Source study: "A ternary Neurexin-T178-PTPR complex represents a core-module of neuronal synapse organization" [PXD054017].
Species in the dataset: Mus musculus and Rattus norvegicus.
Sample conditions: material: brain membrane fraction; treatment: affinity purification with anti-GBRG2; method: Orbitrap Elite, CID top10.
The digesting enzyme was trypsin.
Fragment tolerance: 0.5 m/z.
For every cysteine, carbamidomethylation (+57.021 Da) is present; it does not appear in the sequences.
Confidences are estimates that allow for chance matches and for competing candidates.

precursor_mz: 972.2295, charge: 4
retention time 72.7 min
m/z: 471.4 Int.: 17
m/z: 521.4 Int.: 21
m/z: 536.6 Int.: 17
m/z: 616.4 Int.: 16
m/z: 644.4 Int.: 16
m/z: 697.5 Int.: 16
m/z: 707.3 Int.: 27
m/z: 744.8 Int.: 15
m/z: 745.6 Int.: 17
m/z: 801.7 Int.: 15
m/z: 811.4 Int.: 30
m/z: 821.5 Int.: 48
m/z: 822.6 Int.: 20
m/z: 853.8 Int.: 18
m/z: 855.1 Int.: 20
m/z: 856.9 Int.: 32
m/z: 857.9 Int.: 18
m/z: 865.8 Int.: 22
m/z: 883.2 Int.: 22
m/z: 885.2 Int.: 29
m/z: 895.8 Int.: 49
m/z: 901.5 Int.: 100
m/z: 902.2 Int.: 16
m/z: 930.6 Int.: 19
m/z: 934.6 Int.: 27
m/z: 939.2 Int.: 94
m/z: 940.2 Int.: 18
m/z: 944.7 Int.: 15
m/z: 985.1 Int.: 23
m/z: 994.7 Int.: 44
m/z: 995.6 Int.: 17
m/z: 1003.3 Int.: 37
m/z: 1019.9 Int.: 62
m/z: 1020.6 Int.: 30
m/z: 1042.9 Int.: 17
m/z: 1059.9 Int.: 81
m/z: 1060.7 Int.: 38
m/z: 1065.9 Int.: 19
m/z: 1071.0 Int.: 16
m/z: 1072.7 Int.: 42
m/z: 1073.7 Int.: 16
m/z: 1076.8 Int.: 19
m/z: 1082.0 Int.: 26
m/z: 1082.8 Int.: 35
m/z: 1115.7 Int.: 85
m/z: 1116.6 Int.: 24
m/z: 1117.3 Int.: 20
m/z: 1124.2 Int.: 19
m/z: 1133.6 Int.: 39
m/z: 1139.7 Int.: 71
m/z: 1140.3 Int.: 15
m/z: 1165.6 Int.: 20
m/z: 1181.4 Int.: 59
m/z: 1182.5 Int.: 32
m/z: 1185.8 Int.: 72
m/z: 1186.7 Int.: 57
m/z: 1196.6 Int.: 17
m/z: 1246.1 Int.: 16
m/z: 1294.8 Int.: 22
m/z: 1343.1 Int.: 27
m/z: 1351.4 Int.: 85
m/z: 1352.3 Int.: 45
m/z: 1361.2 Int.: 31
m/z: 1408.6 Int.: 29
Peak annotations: 521.4 y5, 821.5 y8, 934.6 y9, 536.6 y10^2, 616.4 y11^2, 1003.3 y17^2, 1059.9 y18^2, 1124.2 y19^2, 1181.4 y20^2, 1246.1 y21^2, 1351.4 y23^2, 901.5 y23^3, 1139.7 y29^3, 471.4 b4, 1072.7 b9, 1185.8 b10, 885.2 b15^2, 1408.6 b23^2, 985.1 b24^3, 801.7 y14^2 or a7, 822.6 y8 isotope, 1073.7 b9 isotope, 1186.7 b10 isotope
Match: [-17.0265]-QVFLATWKDIPNENELQFQIKECHLNADTVSSK - very strong, 99%
Mods: cyclisation to pyroglutamate on the N-terminus; Matched intensity: 44%; Bond coverage: 13 of 32; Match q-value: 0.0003; Observed mass: 3884.889 Da